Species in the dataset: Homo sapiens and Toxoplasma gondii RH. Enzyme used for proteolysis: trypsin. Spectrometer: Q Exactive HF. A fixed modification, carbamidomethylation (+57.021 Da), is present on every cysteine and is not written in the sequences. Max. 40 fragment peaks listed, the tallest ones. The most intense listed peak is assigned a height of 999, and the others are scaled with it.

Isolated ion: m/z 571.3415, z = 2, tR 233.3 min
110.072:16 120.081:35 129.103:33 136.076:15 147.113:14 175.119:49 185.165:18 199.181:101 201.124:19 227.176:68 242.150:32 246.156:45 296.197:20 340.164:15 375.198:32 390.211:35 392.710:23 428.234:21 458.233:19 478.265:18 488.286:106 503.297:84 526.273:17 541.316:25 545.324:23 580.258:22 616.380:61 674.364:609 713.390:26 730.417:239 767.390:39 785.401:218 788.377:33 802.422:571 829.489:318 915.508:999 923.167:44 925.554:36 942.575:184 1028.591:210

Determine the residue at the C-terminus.
Residue: arginine (R).

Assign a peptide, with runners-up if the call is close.
- LLLQWLEAR: 99%

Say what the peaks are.
m/z 175.119: y1
m/z 246.156: y2
m/z 375.198: y3
m/z 488.286: y4
m/z 674.364: y5
m/z 802.422: y6
m/z 915.508: y7
m/z 1028.591: y8
m/z 227.176: b2
m/z 785.401: y6-NH3
m/z 392.710: y6-H2O++
m/z 199.181: a2
m/z 242.150: LQ internal
m/z 428.234: LQW internal
m/z 541.316: LLQW internal